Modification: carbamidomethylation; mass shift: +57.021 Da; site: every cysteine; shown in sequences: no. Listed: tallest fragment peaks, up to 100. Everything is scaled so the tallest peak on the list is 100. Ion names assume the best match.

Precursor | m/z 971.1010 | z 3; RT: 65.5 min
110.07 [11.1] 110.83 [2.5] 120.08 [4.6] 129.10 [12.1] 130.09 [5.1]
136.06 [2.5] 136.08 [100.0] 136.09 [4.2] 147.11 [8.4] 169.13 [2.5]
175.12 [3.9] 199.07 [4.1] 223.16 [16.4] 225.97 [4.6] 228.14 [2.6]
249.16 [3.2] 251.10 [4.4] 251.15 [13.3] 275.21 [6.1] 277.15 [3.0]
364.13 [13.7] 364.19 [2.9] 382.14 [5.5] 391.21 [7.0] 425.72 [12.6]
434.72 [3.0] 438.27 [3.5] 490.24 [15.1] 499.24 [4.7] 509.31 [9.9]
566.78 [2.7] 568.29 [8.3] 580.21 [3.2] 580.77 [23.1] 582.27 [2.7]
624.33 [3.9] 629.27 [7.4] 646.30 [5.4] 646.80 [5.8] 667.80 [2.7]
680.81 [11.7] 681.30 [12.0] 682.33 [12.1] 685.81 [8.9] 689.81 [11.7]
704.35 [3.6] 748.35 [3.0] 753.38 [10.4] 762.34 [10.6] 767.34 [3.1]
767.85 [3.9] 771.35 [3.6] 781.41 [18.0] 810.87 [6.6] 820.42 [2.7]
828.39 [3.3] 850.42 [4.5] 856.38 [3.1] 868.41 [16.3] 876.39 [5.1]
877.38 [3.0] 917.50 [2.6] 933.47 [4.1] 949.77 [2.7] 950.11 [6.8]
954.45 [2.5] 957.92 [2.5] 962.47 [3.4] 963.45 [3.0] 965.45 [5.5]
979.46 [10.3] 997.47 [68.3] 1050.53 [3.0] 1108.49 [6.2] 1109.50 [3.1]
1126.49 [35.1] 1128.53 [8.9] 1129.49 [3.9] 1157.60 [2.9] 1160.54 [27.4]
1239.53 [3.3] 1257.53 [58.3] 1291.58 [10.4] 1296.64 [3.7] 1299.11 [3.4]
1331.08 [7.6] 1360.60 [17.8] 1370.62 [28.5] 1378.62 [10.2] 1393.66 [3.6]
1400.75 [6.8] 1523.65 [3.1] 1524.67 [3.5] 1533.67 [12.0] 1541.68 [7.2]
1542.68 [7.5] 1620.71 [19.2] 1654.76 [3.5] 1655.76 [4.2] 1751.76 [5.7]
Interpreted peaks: imm. H = 110.07; y1-H2O = 129.10; y1-NH3 = 130.09; imm. Y = 136.08; y1 = 147.11; a2 = 223.16; internal YL-CO = 249.16; internal SY = 251.10; b2 = 251.15; y2 = 275.21; internal YL = 277.15; internal YMS-H2O = 364.13; internal SYL = 364.19; internal YMS = 382.14; b7²⁺ = 391.21; b8-H2O²⁺ = 425.72; b8²⁺ = 434.72; y3 = 438.27; b9-H2O²⁺ = 490.24; b9²⁺ = 499.24; y4 = 509.31; b5 = 568.29; b10²⁺ = 580.77; y5 = 624.33; y10²⁺ = 629.27; b11²⁺ = 646.30; b11²⁺ M+1 = 646.80; b12-H2O²⁺ = 680.81; b12-NH3²⁺ = 681.30; b6 = 682.33; y11²⁺ = 685.81; b12²⁺ = 689.81; y6 = 753.38; b13-H2O²⁺ = 762.34; y12²⁺ = 767.34; y12²⁺ M+1 = 767.85; b13²⁺ = 771.35; b7 = 781.41; y13²⁺ = 810.87; b8-H2O = 850.42; y7 = 868.41; y14²⁺ = 876.39; p-CH4SO³⁺ = 949.77; p-CH4SO³⁺ M+1 = 950.11; b16²⁺ = 957.92; b9-H2O = 979.46; b9 = 997.47; y9-H2O = 1108.49; y9 = 1126.49; b10 = 1160.54; y10-H2O = 1239.53; y10 = 1257.53; b11 = 1291.58; y22²⁺ = 1331.08; b12-H2O = 1360.60; y11 = 1370.62; b12 = 1378.62; b13-H2O = 1523.65; b13-NH3 = 1524.67; y12 = 1533.67; b13 = 1541.68; b13 M+1 = 1542.68; y13 = 1620.71; b14 = 1654.76; b14 M+1 = 1655.76; y14 = 1751.76
Putative peptide: HIM(+15.99)GINVSEYMSYLMEEDEDAYKK
Probability: 99%
Mods: oxidation on M3 | Elemental formula: C126H191N29O44S3 | Theoretical neutral mass: 2910.2762 Da | Mass error: +1.7 ppm | Bond coverage: 20 of 23 | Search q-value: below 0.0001 | Measured neutral mass: 2910.281 Da | Residues the ladder does not order: H1-I2, M3-I5

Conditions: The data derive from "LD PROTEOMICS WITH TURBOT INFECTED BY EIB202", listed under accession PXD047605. The sample material stems from Scophthalmus maximus. The sample: material: liver lipid droplets; time: 48 hours post-injection; treatment: PBS injection (control). Digested with trypsin. Setup: Q Exactive HF, HCD.